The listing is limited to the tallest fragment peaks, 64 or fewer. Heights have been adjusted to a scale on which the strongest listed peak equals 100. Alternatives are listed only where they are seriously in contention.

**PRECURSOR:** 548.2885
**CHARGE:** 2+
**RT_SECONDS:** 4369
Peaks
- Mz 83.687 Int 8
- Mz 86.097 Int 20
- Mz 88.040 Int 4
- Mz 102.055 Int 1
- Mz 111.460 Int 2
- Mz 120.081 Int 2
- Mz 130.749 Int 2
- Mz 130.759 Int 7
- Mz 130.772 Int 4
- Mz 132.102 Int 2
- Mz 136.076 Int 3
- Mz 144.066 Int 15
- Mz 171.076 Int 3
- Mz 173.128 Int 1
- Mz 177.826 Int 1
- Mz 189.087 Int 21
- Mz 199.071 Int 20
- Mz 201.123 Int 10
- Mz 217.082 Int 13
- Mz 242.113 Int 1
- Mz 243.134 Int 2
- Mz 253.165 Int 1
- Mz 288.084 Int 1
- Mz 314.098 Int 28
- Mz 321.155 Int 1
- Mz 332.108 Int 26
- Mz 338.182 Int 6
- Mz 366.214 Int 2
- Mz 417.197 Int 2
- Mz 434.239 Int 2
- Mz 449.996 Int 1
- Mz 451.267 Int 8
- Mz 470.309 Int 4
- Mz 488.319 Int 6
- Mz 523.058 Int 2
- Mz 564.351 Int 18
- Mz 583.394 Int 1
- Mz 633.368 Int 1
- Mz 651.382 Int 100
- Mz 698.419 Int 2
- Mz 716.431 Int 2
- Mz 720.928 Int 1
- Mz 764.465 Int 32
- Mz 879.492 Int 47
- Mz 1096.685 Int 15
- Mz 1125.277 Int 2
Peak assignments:
ion	m/z
y2	338.182
y3	451.267
y4	564.351
y5	651.382
y6	764.465
y7	879.492
b2	217.082
b3	332.108
y2-NH3	321.155
y3-NH3	434.239
y5-H2O	633.368
b2-H2O	199.071
b3-H2O	314.098
a1	88.040
a2	189.087
int. IS-CO	173.128
int. IS	201.123
int. TDIS	417.197
int. SLIR	470.309
imm. L/I	86.097
imm. Y	136.076
Putative peptide: DTDISLIRY
Conf.: 0.99
Competing matches: none in contention
PTMs: none
Calculated monoisotopic mass: 1094.5608 Da
Precursor mass error: +1.5 ppm
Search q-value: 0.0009

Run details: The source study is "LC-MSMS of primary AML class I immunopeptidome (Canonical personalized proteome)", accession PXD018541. The sample comes from Homo sapiens. The sample: material: leukemic blasts; clinical group: acute myeloid leukemia; extract: MHC class I peptides. Data were acquired on peptides that had not been treated with a protease. What were the spectra measured on? Q Exactive HF.